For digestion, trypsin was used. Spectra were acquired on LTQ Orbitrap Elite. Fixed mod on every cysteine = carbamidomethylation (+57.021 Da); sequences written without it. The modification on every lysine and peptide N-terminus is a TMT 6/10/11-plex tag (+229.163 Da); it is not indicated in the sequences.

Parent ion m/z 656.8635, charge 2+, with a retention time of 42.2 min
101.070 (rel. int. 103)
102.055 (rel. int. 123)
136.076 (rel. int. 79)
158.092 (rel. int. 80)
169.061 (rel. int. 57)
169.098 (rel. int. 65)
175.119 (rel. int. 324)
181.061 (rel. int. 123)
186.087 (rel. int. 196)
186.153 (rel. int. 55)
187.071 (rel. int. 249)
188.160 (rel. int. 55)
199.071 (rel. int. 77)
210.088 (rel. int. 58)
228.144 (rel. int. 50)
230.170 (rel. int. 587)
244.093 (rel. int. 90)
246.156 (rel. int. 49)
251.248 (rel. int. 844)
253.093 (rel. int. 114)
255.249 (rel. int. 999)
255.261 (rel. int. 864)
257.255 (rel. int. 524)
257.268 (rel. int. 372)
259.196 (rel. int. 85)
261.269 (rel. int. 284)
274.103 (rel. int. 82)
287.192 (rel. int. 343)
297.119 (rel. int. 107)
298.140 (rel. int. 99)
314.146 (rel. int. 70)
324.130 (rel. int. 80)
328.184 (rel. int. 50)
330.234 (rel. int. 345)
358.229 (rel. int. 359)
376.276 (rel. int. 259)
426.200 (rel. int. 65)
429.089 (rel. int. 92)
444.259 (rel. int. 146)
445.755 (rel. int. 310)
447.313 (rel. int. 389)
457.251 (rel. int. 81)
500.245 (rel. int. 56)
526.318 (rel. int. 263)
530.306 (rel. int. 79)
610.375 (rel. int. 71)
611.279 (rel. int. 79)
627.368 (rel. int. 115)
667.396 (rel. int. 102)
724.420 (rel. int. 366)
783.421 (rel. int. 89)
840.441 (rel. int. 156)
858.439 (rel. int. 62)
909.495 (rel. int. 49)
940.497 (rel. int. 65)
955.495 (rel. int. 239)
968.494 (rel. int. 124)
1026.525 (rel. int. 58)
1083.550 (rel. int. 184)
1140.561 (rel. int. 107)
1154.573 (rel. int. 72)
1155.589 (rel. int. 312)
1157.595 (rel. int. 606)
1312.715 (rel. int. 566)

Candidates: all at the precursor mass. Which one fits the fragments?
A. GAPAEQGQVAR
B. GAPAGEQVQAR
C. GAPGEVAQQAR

The answer is GAPAEQGQVAR, option A. The matched b and y ions number 12 for A, 9 for B and 7 for C.

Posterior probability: 0.99
Assigned peaks:
y1: 175.119
y2: 246.156
y5: 530.306
y8: 858.439
y9: 955.495
y10: 1026.525
b1: 287.192
b2: 358.229
b4: 526.318
b6: 783.421
b7: 840.441
b8: 968.494
y1-NH3: 158.092
y2-H2O: 228.144
a1: 259.196
a2: 330.234
p: 1312.715
int(PAE): 298.140
int(QGQ): 314.146
int(PAEQ): 426.200
int(PAEQGQ): 611.279
immonium Q: 101.070
immonium E: 102.055
whole tag: 230.170